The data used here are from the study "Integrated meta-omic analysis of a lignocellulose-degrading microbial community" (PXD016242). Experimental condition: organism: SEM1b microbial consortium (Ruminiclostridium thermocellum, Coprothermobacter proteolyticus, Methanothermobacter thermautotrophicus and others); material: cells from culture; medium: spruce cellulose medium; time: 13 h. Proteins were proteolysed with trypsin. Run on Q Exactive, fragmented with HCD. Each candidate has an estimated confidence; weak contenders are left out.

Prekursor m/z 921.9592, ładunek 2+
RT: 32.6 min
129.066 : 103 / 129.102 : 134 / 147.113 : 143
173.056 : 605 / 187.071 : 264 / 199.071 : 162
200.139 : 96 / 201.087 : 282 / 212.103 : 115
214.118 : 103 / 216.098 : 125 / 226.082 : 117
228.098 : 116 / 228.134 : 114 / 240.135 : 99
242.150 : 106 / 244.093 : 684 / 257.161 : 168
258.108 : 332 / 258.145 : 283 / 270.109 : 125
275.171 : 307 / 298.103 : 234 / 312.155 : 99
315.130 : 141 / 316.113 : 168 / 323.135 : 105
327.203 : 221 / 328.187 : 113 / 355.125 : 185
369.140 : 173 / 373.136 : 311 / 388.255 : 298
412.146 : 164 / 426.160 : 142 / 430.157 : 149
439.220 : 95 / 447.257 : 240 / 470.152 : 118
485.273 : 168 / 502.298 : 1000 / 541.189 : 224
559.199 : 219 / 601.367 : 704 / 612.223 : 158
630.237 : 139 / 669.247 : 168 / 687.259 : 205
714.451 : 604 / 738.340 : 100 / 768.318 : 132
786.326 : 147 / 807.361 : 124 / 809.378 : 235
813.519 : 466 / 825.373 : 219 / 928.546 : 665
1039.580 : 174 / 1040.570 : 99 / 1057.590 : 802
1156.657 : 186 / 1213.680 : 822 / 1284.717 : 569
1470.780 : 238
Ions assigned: -
Putative peptide: unknown